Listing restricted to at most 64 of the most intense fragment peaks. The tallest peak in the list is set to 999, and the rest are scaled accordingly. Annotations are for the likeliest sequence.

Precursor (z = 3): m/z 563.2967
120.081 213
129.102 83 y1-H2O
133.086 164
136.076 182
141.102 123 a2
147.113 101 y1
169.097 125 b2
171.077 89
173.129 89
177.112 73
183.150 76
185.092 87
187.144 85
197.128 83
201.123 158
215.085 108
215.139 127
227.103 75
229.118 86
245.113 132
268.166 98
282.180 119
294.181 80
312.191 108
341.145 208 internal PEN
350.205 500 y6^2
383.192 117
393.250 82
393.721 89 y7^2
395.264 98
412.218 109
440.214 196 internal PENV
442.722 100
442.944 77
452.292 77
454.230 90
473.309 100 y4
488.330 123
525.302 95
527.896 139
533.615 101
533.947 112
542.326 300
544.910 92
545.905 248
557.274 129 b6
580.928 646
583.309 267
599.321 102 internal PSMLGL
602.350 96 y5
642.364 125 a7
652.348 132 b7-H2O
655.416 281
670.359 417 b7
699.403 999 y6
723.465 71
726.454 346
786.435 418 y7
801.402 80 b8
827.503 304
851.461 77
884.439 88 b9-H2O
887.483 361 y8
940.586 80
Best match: APSMLGLMTSPENVLK
Certainty: 99%
Lower-ranked matches: n/a
PTMs: none | Chemical formula: C73H126N18O23S2 | Calculated mass: 1686.8685 Da | Mass error: -0.1 ppm | Matched intensity: 42% | Backbone bonds with an ion: 9 of 15 | Species: Homo sapiens | Residues the ladder does not order: A1-P2, S3-G6, N13-L15

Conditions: The sample was taken from Homo sapiens. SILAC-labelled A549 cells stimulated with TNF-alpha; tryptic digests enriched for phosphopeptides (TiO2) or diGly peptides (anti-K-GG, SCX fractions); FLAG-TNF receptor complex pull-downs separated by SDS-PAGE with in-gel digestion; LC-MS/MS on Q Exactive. Experimental condition: strain: A549; material: cells; treatment: TNF-alpha; extract: FLAG-TNF receptor complex pull-down, in-gel digestion; method: SILAC labelling; fraction: 2. Peptides were generated by digestion with trypsin. The technique used to fragment the peptides was HCD.